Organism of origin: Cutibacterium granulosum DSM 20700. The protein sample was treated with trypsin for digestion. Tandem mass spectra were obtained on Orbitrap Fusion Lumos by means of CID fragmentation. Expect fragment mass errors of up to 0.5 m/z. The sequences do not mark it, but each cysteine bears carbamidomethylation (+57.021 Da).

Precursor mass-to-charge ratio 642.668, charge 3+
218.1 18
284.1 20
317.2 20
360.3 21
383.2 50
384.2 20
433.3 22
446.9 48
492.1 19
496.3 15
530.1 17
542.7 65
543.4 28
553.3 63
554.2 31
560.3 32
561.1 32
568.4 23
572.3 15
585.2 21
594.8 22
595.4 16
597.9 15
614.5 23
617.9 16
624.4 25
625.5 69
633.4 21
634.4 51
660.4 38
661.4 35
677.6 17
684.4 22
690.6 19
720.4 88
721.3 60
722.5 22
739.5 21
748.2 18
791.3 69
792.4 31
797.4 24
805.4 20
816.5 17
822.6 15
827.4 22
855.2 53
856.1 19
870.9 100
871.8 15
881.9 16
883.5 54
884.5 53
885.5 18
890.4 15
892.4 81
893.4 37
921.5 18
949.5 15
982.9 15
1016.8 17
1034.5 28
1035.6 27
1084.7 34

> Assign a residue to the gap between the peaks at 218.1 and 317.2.
Spacing 99.1 -> valine (V), residue mass 99.1.

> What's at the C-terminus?
Lysine, symbol K.

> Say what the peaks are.
y16 2+	870.9
y6	720.4
y8	892.4
y7	791.3
b16 2+	855.2
y8 2+	446.9
b6	660.4
y8 isotope	893.4
y5	560.3
y7 isotope	792.4
b10	1034.5
y15 2+	797.4
b11 2+	568.4
b4	433.3
b12-H2O 2+	594.8
b15 2+	805.4
y3	317.2
y13 2+	690.6
b9	921.5
y2	218.1
b17 2+	890.4

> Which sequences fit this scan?
  SVFVNIFGGITACDQVAK | 99%

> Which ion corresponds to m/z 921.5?
m/z 921.5 is labelled b9, which refers to the first 9 residues (SVFVNIFGG), charge 1+.

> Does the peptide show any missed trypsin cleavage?
No site was missed.